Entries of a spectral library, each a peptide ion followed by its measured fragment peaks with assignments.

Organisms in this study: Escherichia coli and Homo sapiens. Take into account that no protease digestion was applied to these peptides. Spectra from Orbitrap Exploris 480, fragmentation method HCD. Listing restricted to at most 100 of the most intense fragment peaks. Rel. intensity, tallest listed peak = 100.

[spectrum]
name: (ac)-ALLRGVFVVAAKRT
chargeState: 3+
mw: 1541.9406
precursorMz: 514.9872
Peak m/z | Int. | Annotation
--- | --- | ---
110.071 | 6 | 
114.055 | 2 | b1
115.087 | 2 | 
116.071 | 1 | 
120.081 | 47 | immonium F
129.102 | 23 | internal-GV-CO
132.102 | 3 | 
134.993 | 3 | 
136.076 | 7 | 
143.118 | 4 | internal-VA-CO
156.077 | 3 | 
157.097 | 1 | internal-GV
159.092 | 3 | 
167.020 | 1 | 
169.135 | 1 | 
171.113 | 6 | internal-VA
171.150 | 3 | 
173.129 | 2 | 
175.119 | 2 | 
183.150 | 2 | 
185.165 | 2 | 
186.125 | 1 | 
195.051 | 2 | 
197.129 | 2 | 
199.107 | 1 | 
199.145 | 3 | a2
199.182 | 1 | 
200.139 | 2 | internal-AK
201.123 | 4 | 
219.151 | 4 | internal-VF-CO
223.149 | 2 | 
227.139 | 4 | b2
229.119 | 2 | 
238.152 | 4 | y4(2+)
247.145 | 3 | internal-VF
256.189 | 4 | 
272.683 | 2 | 
273.671 | 14 | y5(2+)
276.166 | 3 | y2
285.204 | 2 | internal-KR
303.145 | 1 | 
312.713 | 9 | 
323.206 | 15 | y6(2+)
326.711 | 4 | b6(2+)
372.739 | 3 | y7(2+)
374.254 | 2 | 
381.214 | 2 | 
387.236 | 2 | y3-NH3
393.218 | 2 | 
398.288 | 3 | 
399.226 | 2 | 
400.245 | 4 | b7(2+)
404.262 | 10 | y3
427.278 | 3 | internal-AAKR
445.289 | 7 | 
446.278 | 3 | y8(2+)
449.780 | 3 | b8(2+)
458.270 | 2 | y4-NH3
475.299 | 37 | y4
481.308 | 4 | 
490.278 | 3 | 
490.533 | 2 | 
496.325 | 2 | b4
526.347 | 2 | 
528.327 | 1 | y5-H2O
529.310 | 4 | y5-NH3
536.319 | 2 | b5-NH3
542.256 | 1 | 
544.360 | 5 | 
545.354 | 1 | 
546.336 | 99 | y5
553.348 | 7 | b5
571.339 | 3 | 
593.853 | 2 | y11-NH3(2+)
602.362 | 2 | 
624.419 | 6 | a6
628.380 | 3 | y6-NH3
633.313 | 2 | 
643.419 | 1 | 
645.405 | 72 | y6
650.897 | 1 | 
652.414 | 46 | b6
655.386 | 1 | 
658.913 | 7 | y12(2+)
670.401 | 2 | 
671.393 | 1 | 
713.327 | 1 | 
715.454 | 8 | y13(2+)
744.473 | 15 | y7
771.490 | 11 | a7
785.429 | 12 | 
799.483 | 100 | b7
870.555 | 20 | a8
891.547 | 4 | y8
892.534 | 2 | 
898.550 | 77 | b8
969.623 | 4 | a9
970.612 | 2 | 
997.621 | 10 | b9
1068.646 | 1 | 
Confidence: firm

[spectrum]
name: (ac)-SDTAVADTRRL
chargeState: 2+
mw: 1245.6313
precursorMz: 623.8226
Peak m/z | Int. | Annotation
--- | --- | ---
110.071 | 12 | 
115.087 | 2 | 
120.081 | 5 | 
129.102 | 34 | 
130.050 | 3 | b1
136.076 | 8 | 
143.118 | 5 | internal-AV-CO
147.076 | 3 | 
155.082 | 2 | internal-TA-H2O
156.077 | 5 | 
157.097 | 5 | 
171.113 | 6 | internal-AV
173.092 | 4 | internal-TA
175.119 | 3 | 
185.093 | 2 | 
186.123 | 2 | 
189.087 | 4 | 
197.129 | 2 | 
199.071 | 3 | 
199.180 | 2 | 
201.087 | 2 | 
205.101 | 5 | 
216.638 | 4 | 
227.067 | 8 | b2-H2O
233.095 | 6 | 
240.136 | 2 | 
242.150 | 2 | internal-AVA
270.109 | 3 | internal-DTA-H2O
273.180 | 37 | 
288.120 | 2 | internal-DTA
288.204 | 4 | y2
300.119 | 2 | 
300.156 | 3 | 
302.098 | 3 | 
318.130 | 3 | a3
328.114 | 15 | b3-H2O
330.694 | 2 | y5(2+)
332.074 | 2 | 
346.125 | 13 | b3
366.213 | 2 | y6(2+)
399.151 | 25 | b4-H2O
414.258 | 2 | internal-TRR
415.746 | 3 | y7(2+)
417.162 | 18 | b4
432.269 | 3 | 
445.246 | 12 | 
451.264 | 4 | y8(2+)
479.776 | 2 | 
501.789 | 52 | y9(2+)
516.231 | 6 | b5
528.326 | 6 | y4-NH3
544.283 | 2 | 
545.356 | 10 | y4
558.276 | 9 | b10(2+)
559.303 | 4 | y10(2+)
567.281 | 100 | 
588.324 | 2 | 
600.324 | 4 | 
601.313 | 3 | 
601.812 | 7 | 
605.813 | 2 | 
606.321 | 3 | 
607.334 | 4 | 
614.821 | 17 | prec-H2O(2+)
628.341 | 4 | 
643.352 | 8 | y5-NH3
649.356 | 2 | 
657.362 | 2 | 
658.357 | 3 | 
658.685 | 3 | 
659.018 | 4 | 
659.352 | 4 | 
660.379 | 3 | y5
689.396 | 3 | 
696.383 | 2 | 
699.382 | 2 | 
700.378 | 4 | 
713.407 | 3 | y6-H2O
714.391 | 32 | y6-NH3
717.402 | 2 | 
725.388 | 2 | 
729.390 | 5 | 
731.419 | 6 | y6
758.402 | 3 | 
770.432 | 2 | 
771.414 | 2 | 
788.457 | 2 | 
803.403 | 5 | 
812.459 | 2 | 
813.459 | 21 | y7-NH3
830.484 | 5 | y7
844.417 | 4 | 
884.498 | 12 | y8-NH3
901.522 | 3 | y8
902.511 | 2 | 
915.453 | 7 | 
916.469 | 5 | 
959.452 | 3 | b9
985.541 | 3 | y9-NH3
1014.520 | 4 | 
Confidence: firm

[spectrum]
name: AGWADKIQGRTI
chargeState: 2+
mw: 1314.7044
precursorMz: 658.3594
Peak m/z | Int. | Annotation
--- | --- | ---
110.071 | 2 | 
111.287 | 3 | 
120.081 | 2 | 
129.066 | 3 | b2
129.102 | 17 | 
130.065 | 5 | 
132.081 | 2 | 
136.075 | 2 | 
159.092 | 100 | immonium W
159.105 | 2 | 
170.060 | 2 | 
187.087 | 11 | 
198.087 | 2 | 
226.118 | 6 | 
230.129 | 2 | internal-WA-CO
233.150 | 3 | y2
241.099 | 2 | 
244.103 | 8 | 
244.130 | 7 | internal-DK
257.124 | 3 | 
258.123 | 3 | internal-WA
269.124 | 4 | 
270.124 | 2 | 
297.157 | 2 | 
315.144 | 51 | b3
341.159 | 2 | 
356.123 | 4 | 
358.188 | 6 | a4
373.152 | 6 | internal-WAD
386.182 | 19 | b4
389.252 | 2 | y3
408.258 | 11 | y7(2+)
428.249 | 3 | internal-ADKI
430.172 | 5 | internal-GWAD
446.273 | 34 | y4
461.245 | 3 | 
465.772 | 10 | y8(2+)
473.214 | 4 | a5
492.283 | 2 | y9-H2O(2+)
501.208 | 16 | b5
501.291 | 19 | y9(2+)
506.771 | 2 | 
537.788 | 3 | 
538.292 | 3 | 
542.291 | 13 | b10(2+)
556.315 | 4 | y5-H2O
557.302 | 7 | y5-NH3
566.297 | 5 | 
570.807 | 2 | 
574.331 | 77 | y5
578.814 | 2 | 
584.302 | 2 | b11-NH3(2+)
584.813 | 2 | 
585.329 | 5 | y10-H2O(2+)
585.818 | 5 | y10-NH3(2+)
592.814 | 8 | b11(2+)
594.331 | 26 | y10(2+)
601.818 | 31 | 
613.829 | 2 | y11-H2O(2+)
614.334 | 5 | y11-NH3(2+)
622.841 | 28 | y11(2+)
629.305 | 9 | b6
635.360 | 2 | 
635.858 | 2 | 
636.351 | 2 | 
640.845 | 3 | 
646.319 | 2 | 
649.356 | 15 | prec-H2O(2+)
649.851 | 18 | prec-NH3(2+)
670.393 | 2 | y6-NH3
671.356 | 2 | 
687.415 | 84 | y6
698.396 | 2 | 
702.421 | 3 | 
714.394 | 4 | a7
724.379 | 8 | b7-H2O
742.388 | 22 | b7
757.928 | 3 | 
759.411 | 2 | 
769.434 | 2 | 
775.372 | 2 | 
798.480 | 3 | y7-NH3
815.510 | 55 | y7
817.453 | 4 | 
821.958 | 2 | 
852.448 | 2 | 
870.445 | 9 | b8
872.476 | 5 | 
888.486 | 3 | 
912.520 | 4 | y8-H2O
913.517 | 6 | y8-NH3
927.464 | 2 | b9
930.537 | 78 | y8
932.554 | 2 | 
983.558 | 2 | y9-H2O
984.556 | 6 | y9-NH3
1001.574 | 63 | y9
1187.660 | 3 | y10
1188.648 | 2 | 
1358.161 | 2 | 
Confidence: firm

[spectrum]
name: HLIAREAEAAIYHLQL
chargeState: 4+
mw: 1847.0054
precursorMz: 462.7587
Peak m/z | Int. | Annotation
--- | --- | ---
110.071 | 100 | immonium H
120.081 | 24 | 
129.102 | 27 | 
132.102 | 25 | y1
136.076 | 26 | immonium Y
141.102 | 3 | 
143.118 | 5 | 
157.134 | 6 | internal-IA-CO
159.092 | 6 | 
159.113 | 3 | 
166.061 | 3 | 
166.086 | 4 | 
171.114 | 3 | 
173.128 | 41 | 
177.103 | 6 | 
183.149 | 3 | 
185.128 | 3 | internal-IA
186.088 | 3 | 
187.144 | 16 | 
197.129 | 6 | 
201.123 | 15 | 
223.155 | 25 | a2
242.151 | 5 | y2-H2O
243.135 | 5 | y2-NH3
251.150 | 45 | b2
273.135 | 5 | internal-YH-CO
284.103 | 7 | 
301.129 | 38 | internal-YH
324.146 | 6 | 
341.018 | 4 | 
356.219 | 4 | y3-NH3
359.028 | 14 | 
360.712 | 3 | b6(2+)
364.236 | 5 | b3
385.216 | 3 | y6-NH3(2+)
396.232 | 11 | b7(2+)
414.213 | 29 | internal-IYH
429.089 | 13 | 
431.239 | 3 | 
446.755 | 6 | 
460.751 | 47 | b8(2+)
477.923 | 8 | 
482.270 | 10 | 
492.597 | 18 | b13(3+)
493.273 | 14 | y4-NH3
494.709 | 3 | 
496.269 | 94 | b9(2+)
514.281 | 3 | 
517.791 | 9 | 
522.787 | 5 | b10-H2O(2+)
527.297 | 4 | internal-IYHL
530.296 | 5 | b14(3+)
531.788 | 82 | b10(2+)
535.968 | 8 | 
542.272 | 4 | internal-YHLQ
552.799 | 3 | 
554.840 | 4 | 
566.303 | 10 | 
573.313 | 8 | 
574.336 | 4 | 
588.330 | 31 | b11(2+)
603.334 | 3 | 
609.339 | 12 | 
613.323 | 6 | 
615.350 | 3 | 
627.362 | 4 | 
637.352 | 8 | 
644.861 | 13 | 
656.341 | 24 | y5-NH3
667.853 | 3 | 
669.863 | 24 | b12(2+)
670.359 | 25 | b12(2+) iso1
673.368 | 10 | y5
716.378 | 11 | 
716.890 | 7 | 
724.382 | 49 | 
733.895 | 3 | y13-H2O(2+)
734.390 | 4 | y13-NH3(2+)
738.393 | 5 | b13(2+)
741.388 | 17 | 
769.422 | 9 | y6-NH3
783.435 | 4 | 
784.442 | 6 | 
786.449 | 5 | y6
791.442 | 3 | b7
794.427 | 3 | 
812.426 | 17 | 
825.460 | 3 | 
826.477 | 3 | 
851.350 | 16 | 
854.478 | 8 | 
920.494 | 10 | b8
925.511 | 10 | 
991.529 | 9 | b9
1062.572 | 13 | b10
1088.566 | 5 | 
1089.586 | 3 | 
1175.650 | 13 | b11
1176.667 | 9 | 
1338.724 | 6 | b12
Confidence: firm